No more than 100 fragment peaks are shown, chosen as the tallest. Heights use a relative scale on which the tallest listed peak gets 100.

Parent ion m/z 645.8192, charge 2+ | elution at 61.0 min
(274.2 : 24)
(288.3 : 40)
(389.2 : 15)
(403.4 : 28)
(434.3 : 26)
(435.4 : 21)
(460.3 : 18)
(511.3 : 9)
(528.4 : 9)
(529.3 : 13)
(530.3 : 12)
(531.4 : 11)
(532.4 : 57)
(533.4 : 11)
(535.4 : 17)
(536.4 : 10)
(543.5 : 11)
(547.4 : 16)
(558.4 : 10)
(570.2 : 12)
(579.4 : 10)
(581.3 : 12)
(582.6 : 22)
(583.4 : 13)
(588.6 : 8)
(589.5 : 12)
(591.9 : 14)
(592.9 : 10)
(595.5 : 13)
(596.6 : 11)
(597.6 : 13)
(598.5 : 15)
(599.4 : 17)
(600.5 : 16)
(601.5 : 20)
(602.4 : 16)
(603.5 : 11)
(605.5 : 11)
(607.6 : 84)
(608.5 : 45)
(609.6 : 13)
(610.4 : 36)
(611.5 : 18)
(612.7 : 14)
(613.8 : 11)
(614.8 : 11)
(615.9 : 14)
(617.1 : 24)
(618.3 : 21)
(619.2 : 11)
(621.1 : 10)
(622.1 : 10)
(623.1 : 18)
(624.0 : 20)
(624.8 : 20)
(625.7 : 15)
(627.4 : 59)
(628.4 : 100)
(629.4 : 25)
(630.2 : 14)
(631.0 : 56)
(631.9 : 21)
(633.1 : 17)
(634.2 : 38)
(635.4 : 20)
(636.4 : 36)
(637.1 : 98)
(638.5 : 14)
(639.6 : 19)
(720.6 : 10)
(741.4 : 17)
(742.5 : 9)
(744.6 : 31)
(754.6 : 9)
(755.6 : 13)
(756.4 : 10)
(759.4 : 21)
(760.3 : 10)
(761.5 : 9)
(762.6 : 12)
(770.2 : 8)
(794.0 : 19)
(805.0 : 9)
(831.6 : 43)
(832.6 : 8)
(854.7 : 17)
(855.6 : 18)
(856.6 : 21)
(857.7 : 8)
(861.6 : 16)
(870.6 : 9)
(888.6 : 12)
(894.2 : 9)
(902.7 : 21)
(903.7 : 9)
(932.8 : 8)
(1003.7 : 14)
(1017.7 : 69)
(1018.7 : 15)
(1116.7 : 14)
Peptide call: SWDASVLEDIR 99%
Formula: C56H87N15O20
Cleavages seen: 8 of 10
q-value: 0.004
Peptide ends: one end was not made by the enzyme
Fragment ions:
y2 288.3
y3 403.4
y4 532.4
y6 744.6
y7 831.6
y8 902.7
y9 1017.7
b2 274.2
b3 389.2
b4 460.3
b5 547.4
b7 759.4
b8 888.6
b10 1116.7
b5-H2O 529.3
b7-H2O 741.4
b6-H2O or y5-NH3 628.4
p-H2O++ 637.1
y4 iso1 533.4
b7-H2O iso1 742.5
b7 iso1 760.3
y7 iso1 832.6
y8 iso1 903.7
y9 iso1 1018.7

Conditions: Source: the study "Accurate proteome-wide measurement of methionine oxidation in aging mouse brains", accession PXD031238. The sample material stems from Mus musculus. Cortex lysed in SDS/TEAB, oxidized with 18O or 16O H2O2, reduced, alkylated, S-trap trypsin digest; light/heavy titration mixes, high-pH C18 spin fractionation; nanoLC C18 on Orbitrap Fusion Lumos, DDA with ion-trap CID MS2. Conditions of this sample: strain: C57BL/6; material: brain cortex. Cleaved with trypsin. Mass spectrometer: Orbitrap Fusion Lumos. Fragmentation method: CID. Fragment m/z values are accurate only to about 0.5.